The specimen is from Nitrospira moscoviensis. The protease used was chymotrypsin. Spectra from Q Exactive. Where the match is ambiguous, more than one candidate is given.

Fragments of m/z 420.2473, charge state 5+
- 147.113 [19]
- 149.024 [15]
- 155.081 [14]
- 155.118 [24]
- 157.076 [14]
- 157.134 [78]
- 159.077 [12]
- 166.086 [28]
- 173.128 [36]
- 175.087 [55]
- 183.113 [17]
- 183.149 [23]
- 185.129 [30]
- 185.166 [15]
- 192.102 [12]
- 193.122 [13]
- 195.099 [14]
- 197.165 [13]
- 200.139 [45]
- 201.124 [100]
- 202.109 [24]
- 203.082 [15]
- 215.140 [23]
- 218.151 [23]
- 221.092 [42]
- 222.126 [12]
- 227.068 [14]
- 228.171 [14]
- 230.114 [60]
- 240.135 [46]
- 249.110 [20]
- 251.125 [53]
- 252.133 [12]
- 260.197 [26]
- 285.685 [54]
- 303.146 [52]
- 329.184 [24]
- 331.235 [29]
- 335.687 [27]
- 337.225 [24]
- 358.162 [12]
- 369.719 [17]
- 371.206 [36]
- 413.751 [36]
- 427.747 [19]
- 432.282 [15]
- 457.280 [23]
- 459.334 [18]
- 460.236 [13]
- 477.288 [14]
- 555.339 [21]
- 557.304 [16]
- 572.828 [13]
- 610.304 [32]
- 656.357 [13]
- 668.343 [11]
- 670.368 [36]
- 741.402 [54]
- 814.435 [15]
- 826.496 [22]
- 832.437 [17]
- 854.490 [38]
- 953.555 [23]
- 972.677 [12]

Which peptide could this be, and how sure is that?
1) AKRQADALVKALEDEKAKL	99%

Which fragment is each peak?
285.685 is y5-H2O^2, 741.402 is b7, 200.139 is b2, 854.490 is b8, 371.206 is b7^2, 670.368 is b6, 331.235 is y3, 335.687 is b6^2, 260.197 is y2, 329.184 is internal EKA, 457.280 is internal EKAK, 953.555 is b9, 826.496 is a8, 555.339 is b5, 427.747 is b8^2, 459.334 is y4, 183.113 is b2-NH3, 832.437 is y7, 814.435 is y7-H2O, 477.288 is b9^2, 572.828 is y10^2, 358.162 is internal LED

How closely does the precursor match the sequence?
The theoretical m/z is 420.2463, which gives an error of +2.3 ppm.